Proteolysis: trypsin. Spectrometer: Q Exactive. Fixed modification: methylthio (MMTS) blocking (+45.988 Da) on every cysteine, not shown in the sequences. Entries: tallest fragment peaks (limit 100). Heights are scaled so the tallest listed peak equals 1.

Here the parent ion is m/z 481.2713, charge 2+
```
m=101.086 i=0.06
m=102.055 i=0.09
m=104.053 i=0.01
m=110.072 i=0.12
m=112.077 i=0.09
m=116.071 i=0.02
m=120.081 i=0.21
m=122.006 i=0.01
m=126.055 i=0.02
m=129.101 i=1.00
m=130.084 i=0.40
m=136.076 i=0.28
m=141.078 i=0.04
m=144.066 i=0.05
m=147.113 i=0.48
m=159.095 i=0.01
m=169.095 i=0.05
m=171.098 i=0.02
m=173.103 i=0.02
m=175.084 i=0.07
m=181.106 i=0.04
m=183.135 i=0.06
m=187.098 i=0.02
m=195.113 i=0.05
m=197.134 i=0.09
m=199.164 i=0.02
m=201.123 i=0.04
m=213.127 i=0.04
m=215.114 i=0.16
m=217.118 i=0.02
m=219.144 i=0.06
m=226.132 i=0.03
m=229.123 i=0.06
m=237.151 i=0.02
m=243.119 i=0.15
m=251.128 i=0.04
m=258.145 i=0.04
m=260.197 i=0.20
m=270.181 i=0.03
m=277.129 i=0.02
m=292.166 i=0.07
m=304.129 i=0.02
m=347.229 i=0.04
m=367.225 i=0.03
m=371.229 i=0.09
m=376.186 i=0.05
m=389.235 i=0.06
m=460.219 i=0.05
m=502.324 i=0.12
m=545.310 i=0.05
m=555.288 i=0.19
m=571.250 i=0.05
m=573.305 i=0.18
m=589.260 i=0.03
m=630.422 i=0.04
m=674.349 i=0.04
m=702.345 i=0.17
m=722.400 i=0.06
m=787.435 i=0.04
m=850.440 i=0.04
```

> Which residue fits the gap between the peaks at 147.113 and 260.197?
Measured gap 113.084 versus residue mass 113.084: a match to leucine or isoleucine (L/I).

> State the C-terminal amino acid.
Lysine, symbol K.

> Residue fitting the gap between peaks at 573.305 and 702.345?
A difference of 129.040 is observed; it matches glutamate (E), residue mass 129.043.

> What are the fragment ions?
129.101 = y1-18, 147.113 = y1, 136.076 = Y immonium, 260.197 = y2, 555.288 = b5-18, 573.305 = b5, 702.345 = b6, 502.324 = y4, 371.229 = y3-18, 102.055 = E immonium, 460.219 = b4, 545.310 = a5, 630.422 = y5, 674.349 = a6, 304.129 = a3

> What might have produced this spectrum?
[-17.0265]-QGYKLEIK
Conf.: 99%

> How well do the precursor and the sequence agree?
By calculation the m/z is 481.2713, which means an error of 0.0 ppm.

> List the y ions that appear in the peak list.
y1, y2, y4 and y5.

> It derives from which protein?
MetQ/NlpA family ABC transporter substrate-binding protein (E7R28_08035, A0A5T1E2W3), residues 47 to 54; it is shared, with other genes numbering 24.